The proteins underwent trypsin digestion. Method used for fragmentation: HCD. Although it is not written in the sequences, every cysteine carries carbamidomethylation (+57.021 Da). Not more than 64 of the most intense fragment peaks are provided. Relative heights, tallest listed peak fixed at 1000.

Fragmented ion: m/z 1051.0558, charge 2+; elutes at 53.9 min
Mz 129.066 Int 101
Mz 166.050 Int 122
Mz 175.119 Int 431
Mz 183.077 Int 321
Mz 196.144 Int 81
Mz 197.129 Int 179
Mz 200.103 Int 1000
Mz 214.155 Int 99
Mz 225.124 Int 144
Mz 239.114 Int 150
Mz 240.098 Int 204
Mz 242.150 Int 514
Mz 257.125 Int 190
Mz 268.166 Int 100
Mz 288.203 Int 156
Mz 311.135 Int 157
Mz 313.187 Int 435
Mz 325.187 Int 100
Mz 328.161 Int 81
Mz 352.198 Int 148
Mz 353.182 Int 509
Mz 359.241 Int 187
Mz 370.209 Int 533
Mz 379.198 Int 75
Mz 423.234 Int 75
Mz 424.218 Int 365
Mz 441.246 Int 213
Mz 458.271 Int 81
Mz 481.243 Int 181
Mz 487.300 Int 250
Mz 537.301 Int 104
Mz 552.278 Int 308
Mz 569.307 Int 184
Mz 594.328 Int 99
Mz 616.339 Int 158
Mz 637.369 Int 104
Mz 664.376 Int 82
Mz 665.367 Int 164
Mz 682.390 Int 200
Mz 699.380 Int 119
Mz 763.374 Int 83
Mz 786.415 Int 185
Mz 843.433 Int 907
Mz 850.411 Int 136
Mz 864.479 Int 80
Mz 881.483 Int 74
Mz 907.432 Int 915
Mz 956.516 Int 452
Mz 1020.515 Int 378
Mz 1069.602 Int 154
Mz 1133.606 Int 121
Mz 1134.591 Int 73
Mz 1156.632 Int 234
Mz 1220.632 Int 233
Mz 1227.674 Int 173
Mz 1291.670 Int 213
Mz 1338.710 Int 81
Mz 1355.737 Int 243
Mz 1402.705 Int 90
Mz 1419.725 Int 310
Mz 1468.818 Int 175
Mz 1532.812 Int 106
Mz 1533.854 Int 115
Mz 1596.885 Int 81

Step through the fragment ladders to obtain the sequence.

Precursor m/z 1051.0558, charge 2+, neutral mass 2100.097 Da.

y-ion ladder, read starting at the C-terminus, from H2O plus a proton (19.018):
y1 175.119: +156.101 = R
y2 288.203: +113.084 = L/I
y3 359.241: +71.038 = A
y4 487.300: +128.059 = Q
y5 616.339: +129.039 = E
y6 763.374: +147.035 = M(+15.99)
y7 850.411: +87.037 = S
y8 907.432: +57.021 = G
y9 1020.515: +113.083 = L/I
y10 1133.606: +113.091 = L/I
y11 1220.632: +87.026 = S
y12 1291.670: +71.038 = A
y13 1419.725: +128.055 = Q
y14 1532.812: +113.087 = L/I
Whole peptide (MH+) minus the last y ion: 568.29 = residues left unassigned

b series (read from the N-terminus; start 1.007, a proton):
b2 200.103: +199.096 = possibly A + Q (order not shown)
b3 313.187: +113.084 = L/I
b4 441.246: +128.059 = Q
b5 569.307: +128.061 = Q
b6 682.390: +113.083 = L/I
b8 881.483: +199.093 = possibly A + Q (order not shown)

Partial sequence: <199.096>LQQLQASLLGSM[Oxidation]EQALR. L is written for L/I.

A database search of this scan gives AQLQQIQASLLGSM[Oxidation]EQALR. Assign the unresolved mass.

AQ accounts for the 199.096 gap (calc. 199.096).
The whole peptide comes to 2100.100 Da, against 2100.097 measured.

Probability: 99%
Fragment assignments: [(175.12, "y1"), (288.20, "y2"), (359.24, "y3"), (487.30, "y4"), (616.34, "y5"), (763.37, "y6"), (850.41, "y7"), (907.43, "y8"), (1020.52, "y9"), (1133.61, "y10"), (1220.63, "y11"), (1291.67, "y12"), (1419.73, "y13"), (1532.81, "y14"), (200.10, "b2"), (313.19, "b3"), (441.25, "b4"), (569.31, "b5"), (682.39, "b6"), (881.48, "b8"), (699.38, "y6-CH4SO"), (786.42, "y7-CH4SO"), (843.43, "y8-CH4SO"), (956.52, "y9-CH4SO"), (1069.60, "y10-CH4SO"), (1156.63, "y11-CH4SO"), (1227.67, "y12-CH4SO"), (1355.74, "y13-CH4SO"), (1402.71, "y13-NH3"), (1468.82, "y14-CH4SO"), (183.08, "b2-NH3"), (423.23, "b4-H2O"), (424.22, "b4-NH3"), (552.28, "b5-NH3"), (664.38, "b6-H2O"), (665.37, "b6-NH3"), (214.16, "internal-QL-CO"), (242.15, "internal-QL"), (257.13, "internal-QQ"), (370.21, "internal-QLQ")]